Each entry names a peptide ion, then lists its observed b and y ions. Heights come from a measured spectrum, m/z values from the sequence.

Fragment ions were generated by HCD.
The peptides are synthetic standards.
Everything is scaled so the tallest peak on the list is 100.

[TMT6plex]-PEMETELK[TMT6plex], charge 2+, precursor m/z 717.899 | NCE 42
(327.2230, 3) <b1>
(376.2757, 100) <y1>
(456.2656, 97) <b2>
(489.3598, 61) <y2>
(587.3060, 29) <b3>
(618.4024, 21) <y3>
(716.3486, 43) <b4>
(719.4501, 25) <y4>
(817.3963, 17) <b5>
(848.4927, 13) <y5>
(946.4389, 27) <b6>
(979.5331, 10) <y6>
(1059.5229, 8) <b7>

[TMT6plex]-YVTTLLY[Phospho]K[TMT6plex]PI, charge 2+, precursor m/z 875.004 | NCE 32
(229.1547, 6) <y2>
(393.2336, 38) <b1>
(492.3019, 39) <b2>
(586.4125, 13) <y3>
(593.3496, 19) <b3>
(694.3973, 19) <b4>
(760.9301, 100) <b8++>
(807.4814, 22) <b5>
(809.4565, 6) <b9++>
(829.4422, 19) <y4>
(920.5654, 18) <b6>
(942.5263, 18) <y5>
(1055.6104, 15) <y6>
(1156.6581, 11) <y7>
(1163.5951, 9) <b7>
(1257.7057, 23) <y8>
(1356.7742, 12) <y9>
(1520.8530, 4) <b8>

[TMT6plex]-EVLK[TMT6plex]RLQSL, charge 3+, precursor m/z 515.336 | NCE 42
(132.1019, 33) <y1>
(219.1339, 33) <y2>
(347.1925, 4) <y3>
(359.2128, 76) <b1>
(458.2812, 100) <b2>
(464.8152, 96) <b4++>
(487.3214, 9) <y6++>
(542.8658, 7) <b5++>
(543.8635, 13) <y7++>
(571.3653, 25) <b3>
(593.3976, 42) <y8++>
(599.4078, 29) <b6++>
(616.3777, 13) <y5>
(1086.7196, 2) <y7>

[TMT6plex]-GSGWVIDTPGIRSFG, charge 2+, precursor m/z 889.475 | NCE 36
(223.1077, 1) <y2>
(287.1917, 12) <b1>
(374.2237, 10) <b2>
(431.2452, 12) <b3>
(466.2408, 4) <y4>
(579.3250, 2) <y5>
(617.3245, 36) <b4>
(636.3464, 4) <y6>
(716.3929, 49) <b5>
(733.3992, 22) <y7>
(734.9091, 8) <b12++>
(778.4252, 2) <b13++>
(829.4769, 14) <b6>
(834.4468, 100) <y8>
(851.9594, 2) <b14++>
(944.5039, 71) <b7>
(949.4738, 6) <y9>
(1045.5516, 10) <b8>
(1062.5579, 8) <y10>
(1161.6262, 6) <y11>
(1199.6259, 2) <b10>
(1312.7098, 2) <b11>
(1347.7056, 2) <y12>
(1404.7271, 3) <y13>
(1491.7590, 2) <y14>

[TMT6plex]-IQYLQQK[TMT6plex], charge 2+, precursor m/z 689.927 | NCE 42
(343.2543, 83) <b1>
(376.2757, 56) <y1>
(471.3128, 100) <b2>
(504.3343, 41) <y2>
(632.3929, 36) <y3>
(634.3762, 63) <b3>
(745.4769, 25) <y4>
(747.4603, 31) <b4>
(875.5188, 20) <b5>
(908.5403, 18) <y5>
(1003.5774, 7) <b6>
(1036.5989, 10) <y6>

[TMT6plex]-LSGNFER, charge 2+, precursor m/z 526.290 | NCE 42
(175.1190, 100) <y1>
(304.1616, 5) <y2>
(343.2543, 21) <b1>
(430.2863, 14) <b2>
(451.2299, 4) <y3>
(487.3078, 20) <b3>
(565.2729, 1) <y4>
(601.3507, 72) <b4>
(622.2944, 7) <y5>
(709.3264, 25) <y6>
(748.4191, 15) <b5>

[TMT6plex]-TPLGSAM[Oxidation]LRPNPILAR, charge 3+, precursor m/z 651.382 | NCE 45
(175.1190, 100) <y1>
(246.1561, 13) <y2>
(285.1921, 4) <y5++>
(331.2179, 68) <b1>
(342.2136, 10) <y6++>
(359.2401, 12) <y3>
(390.7400, 2) <y7++>
(428.2707, 2) <b2>
(468.7905, 3) <y8++>
(472.3242, 4) <y4>
(525.3326, 10) <y9++>
(541.3547, 13) <b3>
(569.3770, 32) <y5>
(586.8366, 2) <b9++>
(598.3762, 19) <b4>
(635.3630, 2) <b10++>
(683.4199, 9) <y6>
(685.4082, 22) <b5>
(692.3845, 12) <b11++>
(756.4453, 20) <b6>
(780.4727, 87) <y7>
(903.4807, 3) <b7>

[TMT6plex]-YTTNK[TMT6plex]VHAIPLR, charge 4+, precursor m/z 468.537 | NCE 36
(175.1190, 37) <y1>
(193.1315, 3) <y3++>
(288.2030, 4) <y2>
(353.7216, 16) <y6++>
(385.2558, 68) <y3>
(393.2336, 9) <b1>
(434.9239, 17) <b7+++>
(458.6029, 10) <b8+++>
(494.2812, 11) <b2>
(496.2976, 3) <b9+++>
(498.3398, 28) <y4>
(533.8185, 100) <b5++>
(566.3432, 1) <b11+++>
(569.3770, 82) <y5>
(581.8847, 2) <y8++>
(583.3527, 78) <b6++>
(595.3289, 12) <b3>
(651.8821, 7) <b7++>
(689.4301, 1) <y10++>
(706.4359, 23) <y6>
(709.3718, 4) <b4>
(805.5043, 3) <y7>

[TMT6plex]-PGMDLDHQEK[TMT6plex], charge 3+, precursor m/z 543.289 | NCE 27
(317.1921, 12) <y3++>
(376.2757, 38) <y1>
(385.7216, 100) <y4++>
(443.2350, 16) <y5++>
(498.2445, 68) <b7++>
(499.7770, 65) <y6++>
(505.3183, 90) <y2>
(515.2849, 5) <b3>
(562.2738, 76) <b8++>
(626.7951, 20) <b9++>
(630.3119, 65) <b4>
(633.3769, 80) <y3>
(743.3959, 9) <b5>
(770.4358, 5) <y4>
(858.4229, 76) <b6>
(995.4818, 11) <b7>

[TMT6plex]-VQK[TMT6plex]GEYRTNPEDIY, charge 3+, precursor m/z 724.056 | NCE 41
(182.0812, 70) <y1>
(295.1652, 14) <y2>
(329.2386, 88) <b1>
(407.7812, 26) <b3++>
(436.2919, 16) <b4++>
(457.2972, 40) <b2>
(500.8132, 100) <b5++>
(582.3448, 33) <b6++>
(636.2875, 7) <y5>
(660.3954, 9) <b7++>
(710.9193, 7) <b8++>
(767.9407, 14) <b9++>
(816.4671, 5) <b10++>
(880.9884, 9) <b11++>
(921.4652, 9) <y13++>
(938.5019, 35) <b12++>
(1000.6191, 7) <b5>
(1163.6825, 2) <b6>
(1170.5426, 9) <y9>
(1356.6067, 2) <y11>

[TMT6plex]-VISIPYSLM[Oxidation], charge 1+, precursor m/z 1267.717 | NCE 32
(166.0532, 6) <y1>
(279.1373, 3) <y2>
(329.2386, 28) <b1>
(366.1693, 3) <y3>
(442.3227, 28) <b2>
(529.3547, 100) <b3>
(626.2854, 13) <y5>
(642.4388, 69) <b4>
(739.4915, 2) <b5>
(902.5549, 5) <b6>
(989.5869, 7) <b7>
(1102.6710, 3) <b8>